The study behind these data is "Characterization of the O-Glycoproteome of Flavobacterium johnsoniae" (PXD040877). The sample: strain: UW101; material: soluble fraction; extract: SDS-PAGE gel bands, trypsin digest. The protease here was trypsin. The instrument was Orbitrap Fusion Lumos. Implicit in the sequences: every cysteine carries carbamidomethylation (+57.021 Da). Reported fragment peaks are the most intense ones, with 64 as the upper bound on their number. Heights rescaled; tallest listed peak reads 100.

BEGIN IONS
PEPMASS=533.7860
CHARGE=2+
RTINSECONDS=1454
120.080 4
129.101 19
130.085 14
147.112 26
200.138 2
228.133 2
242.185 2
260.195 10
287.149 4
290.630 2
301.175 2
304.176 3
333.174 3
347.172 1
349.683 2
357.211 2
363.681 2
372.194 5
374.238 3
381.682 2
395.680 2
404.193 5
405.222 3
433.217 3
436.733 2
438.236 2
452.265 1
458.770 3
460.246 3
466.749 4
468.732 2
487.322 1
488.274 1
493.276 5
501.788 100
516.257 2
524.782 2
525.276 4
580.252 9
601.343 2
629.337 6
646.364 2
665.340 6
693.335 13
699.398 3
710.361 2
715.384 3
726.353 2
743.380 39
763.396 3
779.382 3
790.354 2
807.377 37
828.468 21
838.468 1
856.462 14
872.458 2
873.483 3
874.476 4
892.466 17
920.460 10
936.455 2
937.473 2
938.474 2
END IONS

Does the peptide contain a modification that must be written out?
Yes, the peptide is modified: oxidation on M4.

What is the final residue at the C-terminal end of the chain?
Lysine, i.e. K.

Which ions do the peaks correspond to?
147.112  y1
260.195  y2
374.238  y3
487.322  y4
763.396  y6
304.176  b2
433.217  b3
580.252  b4
290.630  b4(2+)
693.335  b5
347.172  b5(2+)
807.377  b6
404.193  b6(2+)
920.460  b7
129.101  y1-H2O
130.085  y1-NH3
242.185  y2-H2O
357.211  y3-NH3
699.398  y6-CH4SO
287.149  b2-NH3
516.257  b4-CH4SO
629.337  b5-CH4SO
743.380  b6-CH4SO
790.354  b6-NH3
395.680  b6-NH3(2+)
856.462  b7-CH4SO
405.222  a3
665.340  a5
779.382  a6
892.466  a7
501.788  precursor-CH4SO(2+)
524.782  precursor-H2O(2+)
525.276  precursor-NH3(2+)
120.080  immonium F

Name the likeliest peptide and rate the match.
1) FREM(ox)LNIK (near certain)

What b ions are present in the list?
b2, b3, b4, b5, b6 and b7.

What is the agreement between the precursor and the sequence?
Calculated m/z 533.7893 implies an error of -6.2 ppm.